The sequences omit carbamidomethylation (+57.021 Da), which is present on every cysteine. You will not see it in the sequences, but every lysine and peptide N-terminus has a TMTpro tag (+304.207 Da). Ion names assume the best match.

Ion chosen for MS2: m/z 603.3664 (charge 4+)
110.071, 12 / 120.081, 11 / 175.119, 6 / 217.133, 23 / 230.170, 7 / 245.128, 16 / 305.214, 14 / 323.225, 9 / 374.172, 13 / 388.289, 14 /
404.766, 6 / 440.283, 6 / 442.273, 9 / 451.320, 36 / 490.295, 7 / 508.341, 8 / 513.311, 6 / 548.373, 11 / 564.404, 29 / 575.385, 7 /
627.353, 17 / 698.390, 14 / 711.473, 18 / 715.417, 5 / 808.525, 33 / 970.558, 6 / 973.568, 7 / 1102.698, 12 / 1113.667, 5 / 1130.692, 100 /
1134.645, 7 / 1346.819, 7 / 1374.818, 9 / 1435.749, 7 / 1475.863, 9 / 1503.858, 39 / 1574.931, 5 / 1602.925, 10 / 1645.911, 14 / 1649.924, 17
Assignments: 451.320 is y(1) +K, 564.404 is y(2) +L, 711.473 is y(3) +F, 808.525 is y(4) +P, 404.766 is y(4)++, 442.273 is b(1) +H, 513.311 is b(2) +A, 627.353 is b(3) +N, 698.390 is b(4) +A, 1130.692 is b(5) +K, 1374.818 is b(7) +PF, 1503.858 is b(8) +E, 1602.925 is b(9) +V, 1113.667 is b(5)-NH3, 1102.698 is a(5), 1346.819 is a(7), 1475.863 is a(8), 1574.931 is a(9), 217.133 is internal PF-CO, 245.128 is internal PF, 374.172 is internal PFE, 110.071 is H immonium, 120.081 is F immonium, 305.214 is whole tag
Proposed peptides: {"HANAKPFEVPFLK": "99%"}
Modifications: only the fixed ones
Calculated mass: 2409.4354 Da
Intensity explained: 77%
Bond coverage: 11 of 12
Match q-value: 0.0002
Protein match: ADP-sugar pyrophosphatase (Nudt5, Q6AY63)
Protein positions: 206-218
Taxon: Rattus norvegicus
Measured neutral mass: 2409.436 Da
Residues the ladder does not order: P6-F7

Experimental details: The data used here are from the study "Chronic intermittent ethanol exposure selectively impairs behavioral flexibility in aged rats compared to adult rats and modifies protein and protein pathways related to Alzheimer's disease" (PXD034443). The biological material was derived from Rattus norvegicus. Digestion was done with trypsin. Measured on Q Exactive HF.